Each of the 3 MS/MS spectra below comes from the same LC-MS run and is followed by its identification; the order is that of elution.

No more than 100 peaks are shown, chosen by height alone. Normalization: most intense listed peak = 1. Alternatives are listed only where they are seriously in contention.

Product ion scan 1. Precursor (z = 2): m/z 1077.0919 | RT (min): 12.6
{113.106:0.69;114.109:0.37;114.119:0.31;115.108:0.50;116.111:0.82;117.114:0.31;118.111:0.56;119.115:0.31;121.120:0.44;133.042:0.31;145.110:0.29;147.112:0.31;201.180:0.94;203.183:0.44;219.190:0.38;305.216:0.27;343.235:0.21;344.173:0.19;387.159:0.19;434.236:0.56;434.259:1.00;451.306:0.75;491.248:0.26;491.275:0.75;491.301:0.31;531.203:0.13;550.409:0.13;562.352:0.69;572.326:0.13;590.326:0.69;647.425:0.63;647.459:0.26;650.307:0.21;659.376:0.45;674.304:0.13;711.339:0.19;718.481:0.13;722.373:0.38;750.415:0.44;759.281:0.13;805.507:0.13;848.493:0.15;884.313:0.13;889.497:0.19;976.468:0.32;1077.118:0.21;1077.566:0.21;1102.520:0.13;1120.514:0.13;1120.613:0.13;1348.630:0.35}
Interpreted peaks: 718.481 (y4), 805.507 (y5), 434.259 (b1), 491.275 (b2), 976.468 (b6), 1120.514 (b8), 1348.630 (b10), 572.326 (b3-18), 1102.520 (b8-18), 562.352 (a3), 133.042 (imm C(cam)), 113.106 (tag reporter), 114.109 (tag reporter), 114.119 (tag reporter), 115.108 (tag reporter), 116.111 (tag reporter), 117.114 (tag reporter), 118.111 (tag reporter), 119.115 (tag reporter), 121.120 (tag reporter)
ID: (+304.21)-EGVC(+57.02)PEGSIDSAPVK(+304.21)
Probability correct: 0.90
Theoretical neutral mass: 2152.1295 Da; Neutral mass: 2152.169 Da

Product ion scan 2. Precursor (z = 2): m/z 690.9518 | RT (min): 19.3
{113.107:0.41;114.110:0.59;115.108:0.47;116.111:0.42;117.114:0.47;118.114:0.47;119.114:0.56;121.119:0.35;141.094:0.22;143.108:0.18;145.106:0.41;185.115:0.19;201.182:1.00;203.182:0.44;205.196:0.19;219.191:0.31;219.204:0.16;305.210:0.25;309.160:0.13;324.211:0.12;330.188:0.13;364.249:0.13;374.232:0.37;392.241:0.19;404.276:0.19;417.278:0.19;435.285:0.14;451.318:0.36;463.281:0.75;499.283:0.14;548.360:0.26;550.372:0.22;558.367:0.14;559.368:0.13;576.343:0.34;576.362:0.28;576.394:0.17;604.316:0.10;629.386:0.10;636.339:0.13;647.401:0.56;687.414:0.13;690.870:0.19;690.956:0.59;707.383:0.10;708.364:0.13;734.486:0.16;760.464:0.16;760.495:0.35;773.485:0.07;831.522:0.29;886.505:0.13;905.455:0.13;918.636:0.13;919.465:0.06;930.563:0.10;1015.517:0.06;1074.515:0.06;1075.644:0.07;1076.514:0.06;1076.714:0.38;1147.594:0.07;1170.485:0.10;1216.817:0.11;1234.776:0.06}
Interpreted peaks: 451.318 (y1), 918.636 (y6), 392.241 (b1), 463.281 (b2), 576.362 (b3), 647.401 (b4), 760.495 (b5), 831.522 (b6), 629.386 (b4-18), 364.249 (a1), 435.285 (a2), 548.360 (a3), 690.956 (precursor^2), 305.210 (whole tag), 113.107 (tag reporter), 114.110 (tag reporter), 115.108 (tag reporter), 116.111 (tag reporter), 117.114 (tag reporter), 118.114 (tag reporter), 119.114 (tag reporter), 121.119 (tag reporter)
ID: (+304.21)-SALALAVK(+304.21)
Probability correct: 0.99
Theoretical neutral mass: 1379.8962 Da; Organism: Rattus norvegicus; Neutral mass: 1379.889 Da

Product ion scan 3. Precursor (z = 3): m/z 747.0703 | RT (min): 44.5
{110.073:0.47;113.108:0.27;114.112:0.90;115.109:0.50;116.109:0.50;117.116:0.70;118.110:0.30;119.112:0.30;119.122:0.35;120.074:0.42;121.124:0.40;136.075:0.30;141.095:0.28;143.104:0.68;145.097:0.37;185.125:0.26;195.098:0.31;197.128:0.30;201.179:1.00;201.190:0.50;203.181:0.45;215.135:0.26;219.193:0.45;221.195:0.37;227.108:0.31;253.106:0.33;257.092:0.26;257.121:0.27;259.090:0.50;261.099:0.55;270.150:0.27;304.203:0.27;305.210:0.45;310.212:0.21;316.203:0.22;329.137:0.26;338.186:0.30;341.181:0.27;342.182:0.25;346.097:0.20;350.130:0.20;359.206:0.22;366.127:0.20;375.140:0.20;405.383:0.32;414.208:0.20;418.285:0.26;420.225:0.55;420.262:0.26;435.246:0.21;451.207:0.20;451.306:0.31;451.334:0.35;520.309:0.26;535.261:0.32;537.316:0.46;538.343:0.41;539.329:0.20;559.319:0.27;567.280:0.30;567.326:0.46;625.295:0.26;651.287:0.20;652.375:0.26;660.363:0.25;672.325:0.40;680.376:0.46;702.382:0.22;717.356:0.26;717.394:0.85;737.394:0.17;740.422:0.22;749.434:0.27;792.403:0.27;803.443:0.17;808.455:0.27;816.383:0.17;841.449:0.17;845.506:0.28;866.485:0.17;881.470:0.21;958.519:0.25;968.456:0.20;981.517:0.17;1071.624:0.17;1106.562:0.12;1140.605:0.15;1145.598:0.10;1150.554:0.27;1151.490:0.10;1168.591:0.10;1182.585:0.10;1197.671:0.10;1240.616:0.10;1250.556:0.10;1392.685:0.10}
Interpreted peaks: 359.206 (y3), 559.319 (y5), 660.363 (y6), 717.394 (y7), 958.519 (y10), 1071.624 (y11), 881.470 (b5), 1168.591 (b8), 1150.554 (b8-18), 1392.685 (b11-17), 113.108 (tag reporter), 114.112 (tag reporter), 115.109 (tag reporter), 116.109 (tag reporter), 117.116 (tag reporter), 118.110 (tag reporter), 119.112 (tag reporter), 119.122 (tag reporter)
ID: (+304.21)-DFLSNEASLGAIGTSLPSR
Probability correct: 0.90
Theoretical neutral mass: 2238.1799 Da; Organism: Rattus norvegicus; Neutral mass: 2238.189 Da

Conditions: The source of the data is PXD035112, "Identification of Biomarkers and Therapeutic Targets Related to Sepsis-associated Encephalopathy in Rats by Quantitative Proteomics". The sample was sourced from Rattus norvegicus. The digesting enzyme was trypsin. For these measurements the instrument was TripleTOF 5600.